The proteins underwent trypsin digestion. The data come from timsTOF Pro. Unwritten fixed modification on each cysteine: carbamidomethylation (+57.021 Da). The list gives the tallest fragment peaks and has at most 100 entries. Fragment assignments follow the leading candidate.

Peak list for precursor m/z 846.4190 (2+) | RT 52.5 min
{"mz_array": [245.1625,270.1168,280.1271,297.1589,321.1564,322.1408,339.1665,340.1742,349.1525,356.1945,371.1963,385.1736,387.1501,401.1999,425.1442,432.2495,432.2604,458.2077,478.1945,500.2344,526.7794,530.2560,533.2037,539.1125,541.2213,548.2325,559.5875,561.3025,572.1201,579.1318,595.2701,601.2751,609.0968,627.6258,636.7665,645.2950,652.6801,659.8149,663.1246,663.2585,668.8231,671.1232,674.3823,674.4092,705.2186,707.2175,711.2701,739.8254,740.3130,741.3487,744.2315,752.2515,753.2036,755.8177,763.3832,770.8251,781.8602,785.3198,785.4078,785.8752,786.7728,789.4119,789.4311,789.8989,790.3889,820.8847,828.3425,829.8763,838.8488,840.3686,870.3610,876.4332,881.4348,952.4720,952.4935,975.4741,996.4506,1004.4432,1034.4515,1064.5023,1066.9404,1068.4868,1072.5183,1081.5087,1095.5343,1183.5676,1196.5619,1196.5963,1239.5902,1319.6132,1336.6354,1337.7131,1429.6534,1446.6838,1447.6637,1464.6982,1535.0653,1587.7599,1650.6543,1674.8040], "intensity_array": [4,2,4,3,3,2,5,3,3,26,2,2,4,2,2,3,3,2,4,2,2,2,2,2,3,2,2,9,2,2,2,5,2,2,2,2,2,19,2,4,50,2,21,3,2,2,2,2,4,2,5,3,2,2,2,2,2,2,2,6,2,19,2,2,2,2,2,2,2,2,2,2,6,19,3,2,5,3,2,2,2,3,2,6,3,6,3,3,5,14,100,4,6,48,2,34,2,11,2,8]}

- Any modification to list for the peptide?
  None.

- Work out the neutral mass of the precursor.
  A neutral mass of 1690.823 Da follows from (m/z − 1.00728) × 2.

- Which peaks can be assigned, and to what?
  * 432.26 = y4
* 561.30 = y5
* 674.38 = y6
* 789.41 = y7
* 952.47 = y8
* 1081.51 = y9
* 1239.59 = y11
* 1336.64 = y12
* 668.82 = y12^2
* 1464.70 = y13
* 356.19 = b3
* 1446.68 = b13
* 1064.50 = y9-17
* 1319.61 = y12-17
* 659.81 = y12-18^2
* 1447.66 = y13-17
* 339.17 = b3-17
* 1429.65 = b13-17
* 385.17 = int. PGTE
* 548.23 = int. PGTEY
* 663.26 = int. PGTEYD

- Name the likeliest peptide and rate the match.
  NLQPGTEYDLEVSAR (99%)

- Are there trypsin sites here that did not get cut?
  Zero missed sites.

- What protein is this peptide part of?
  LOW QUALITY PROTEIN: collagen alpha-1(XII) chain (LOC106607687, A0A1S3S7Q4, Salmo salar), residues 873 to 887; it is shared, with other genes numbering 1.